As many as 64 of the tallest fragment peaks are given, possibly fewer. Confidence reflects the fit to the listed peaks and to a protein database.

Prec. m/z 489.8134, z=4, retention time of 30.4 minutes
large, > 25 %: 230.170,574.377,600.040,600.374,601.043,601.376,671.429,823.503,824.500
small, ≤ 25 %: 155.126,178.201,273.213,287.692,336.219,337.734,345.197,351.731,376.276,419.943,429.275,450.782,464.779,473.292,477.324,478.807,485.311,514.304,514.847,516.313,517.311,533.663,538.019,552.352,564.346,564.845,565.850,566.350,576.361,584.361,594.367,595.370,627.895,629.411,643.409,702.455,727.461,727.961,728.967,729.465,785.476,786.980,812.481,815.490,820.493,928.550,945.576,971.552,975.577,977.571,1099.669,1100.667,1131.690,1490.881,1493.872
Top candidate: [TMT6plex]-DK[TMT6plex]PEK[TMT6plex]PPTK[TMT6plex], 0.99
PTMs: a TMT 6/10/11-plex tag on the N-terminus, a TMT 6/10/11-plex tag on K2, a TMT 6/10/11-plex tag on K5 and a TMT 6/10/11-plex tag on K9
Molecular formula: C78[13C]16H158N16[15N]4O23
Error: +0.9 ppm
Protein: Calpastatin (Cast, P51125)
Protein positions: 706-714
Organism: Mus musculus
Fragment assignments: 230.170: cleaved tag | 287.692: y3 2+ | 336.219: y4 2+ | 345.197: b1 | 351.731: b2 2+ | 376.276: y1 | 429.275: b5 3+ | 464.779: b4 2+ | 477.324: y2 | 485.311: p-H2O 4+ | 514.847: y5 2+ | 538.019: y8 3+ | 566.350: int. K[TMT6plex]PE-H2O | 574.377: y3 | 584.361: int. K[TMT6plex]PE | 627.895: y7 2+ | 643.409: b5 2+ | 671.429: y4 | 702.455: b2 | 928.550: b4

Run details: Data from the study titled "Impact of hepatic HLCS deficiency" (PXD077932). The specimen is from Mus musculus. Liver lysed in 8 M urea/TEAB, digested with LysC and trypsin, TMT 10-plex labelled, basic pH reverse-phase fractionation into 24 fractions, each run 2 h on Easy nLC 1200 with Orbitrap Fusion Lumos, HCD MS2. Sample conditions: run type: fraction series; material: liver; genotype: Hlcs floxed; time: 24 h fasted; tmt mix: eGFP-injected control and iCre-injected Hlcs liver knockout; fraction: 9. enzyme=trypsin. The peptide ions were fragmented by HCD; the mass spectrometer was Orbitrap Fusion Lumos.